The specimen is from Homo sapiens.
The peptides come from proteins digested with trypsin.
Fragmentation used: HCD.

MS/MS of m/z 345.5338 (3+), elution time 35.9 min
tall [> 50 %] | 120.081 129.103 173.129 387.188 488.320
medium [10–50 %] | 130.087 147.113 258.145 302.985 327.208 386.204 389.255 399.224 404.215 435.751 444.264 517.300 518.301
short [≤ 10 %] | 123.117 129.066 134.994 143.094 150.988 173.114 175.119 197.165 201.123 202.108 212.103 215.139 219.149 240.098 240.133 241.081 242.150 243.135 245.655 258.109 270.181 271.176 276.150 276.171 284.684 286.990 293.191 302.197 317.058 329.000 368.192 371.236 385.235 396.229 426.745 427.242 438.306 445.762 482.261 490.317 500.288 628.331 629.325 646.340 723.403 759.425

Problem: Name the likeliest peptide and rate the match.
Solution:
1) FKLELQEK 99%

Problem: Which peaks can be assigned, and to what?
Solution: 120.081 = immonium F, 129.103 = y1-H2O, 130.087 = y1-NH3, 147.113 = y1, 215.139 = int LE-CO, 240.098 = int QE-H2O, 242.150 = int LQ, 243.135 = int LE, 258.109 = int QE, 258.145 = y2-H2O, 276.171 = b2, 386.204 = y3-H2O, 387.188 = y3-NH3, 389.255 = b3, 404.215 = y3, 435.751 = y7-NH3²⁺, 444.264 = y7²⁺, 500.288 = b4-H2O, 517.300 = y4, 518.301 = b4, 628.331 = y5-H2O, 646.340 = y5

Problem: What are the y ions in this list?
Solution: y1, y3, y4, y5 and y7.

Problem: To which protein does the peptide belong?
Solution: Mirror-image polydactyly gene 1 protein (MIPOL1, Q8TD10), residues 146 to 153.

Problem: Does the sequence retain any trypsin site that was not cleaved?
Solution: Cleavage did not occur after K2; the total is 1.

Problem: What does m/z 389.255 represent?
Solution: The ion b3 accounts for m/z 389.255: the first 3 residues (FKL), charge 1+.